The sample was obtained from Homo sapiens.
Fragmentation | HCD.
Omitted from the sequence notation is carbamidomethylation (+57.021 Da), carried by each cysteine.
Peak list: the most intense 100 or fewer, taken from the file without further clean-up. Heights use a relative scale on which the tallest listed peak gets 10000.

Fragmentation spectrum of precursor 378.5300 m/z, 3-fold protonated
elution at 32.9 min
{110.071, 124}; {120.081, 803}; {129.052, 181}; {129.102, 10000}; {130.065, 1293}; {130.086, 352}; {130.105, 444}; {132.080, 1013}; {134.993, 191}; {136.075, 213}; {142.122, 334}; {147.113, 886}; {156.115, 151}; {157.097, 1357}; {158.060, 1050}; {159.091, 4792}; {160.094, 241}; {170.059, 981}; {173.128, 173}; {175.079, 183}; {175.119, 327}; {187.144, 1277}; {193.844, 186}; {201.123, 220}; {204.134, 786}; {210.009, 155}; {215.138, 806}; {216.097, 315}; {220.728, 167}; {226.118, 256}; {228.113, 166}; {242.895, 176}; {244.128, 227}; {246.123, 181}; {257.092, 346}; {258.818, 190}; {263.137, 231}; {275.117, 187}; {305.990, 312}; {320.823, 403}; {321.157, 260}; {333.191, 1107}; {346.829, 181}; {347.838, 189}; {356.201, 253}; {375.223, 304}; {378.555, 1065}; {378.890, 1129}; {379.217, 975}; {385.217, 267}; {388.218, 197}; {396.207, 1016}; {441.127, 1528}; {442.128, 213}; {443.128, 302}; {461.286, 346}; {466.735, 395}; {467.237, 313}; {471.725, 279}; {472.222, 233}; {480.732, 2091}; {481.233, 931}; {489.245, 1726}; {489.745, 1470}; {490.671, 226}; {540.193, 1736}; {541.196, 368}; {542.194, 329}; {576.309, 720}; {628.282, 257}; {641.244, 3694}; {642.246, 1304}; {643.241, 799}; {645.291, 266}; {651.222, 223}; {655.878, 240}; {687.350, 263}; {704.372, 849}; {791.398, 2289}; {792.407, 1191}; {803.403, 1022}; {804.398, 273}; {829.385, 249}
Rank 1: GVWSQDKWK - 0.99
Modifications: none; Molecular formula: C53H76N14O14; Calculated monoisotopic mass: 1132.5665 Da; Precursor error: +1.4 ppm; Neutral mass: 1132.568 Da; Residues the ladder does not order: G1-V2
Peak annotations:
147.113  y1
333.191  y2
461.286  y3
576.309  y4
704.372  y5
791.398  y6
396.207  y6^2+
489.245  y7^2+
157.097  b2
130.086  y1-NH3
687.350  y5-NH3
480.732  y7-NH3^2+
129.102  a2
216.097  internal SQ
244.128  internal DK
159.091  Imm-W
130.105  a2 13C
160.094  Imm-W 13C
481.233  y7-NH3^2+ 13C
489.745  y7^2+ 13C
792.407  y6 13C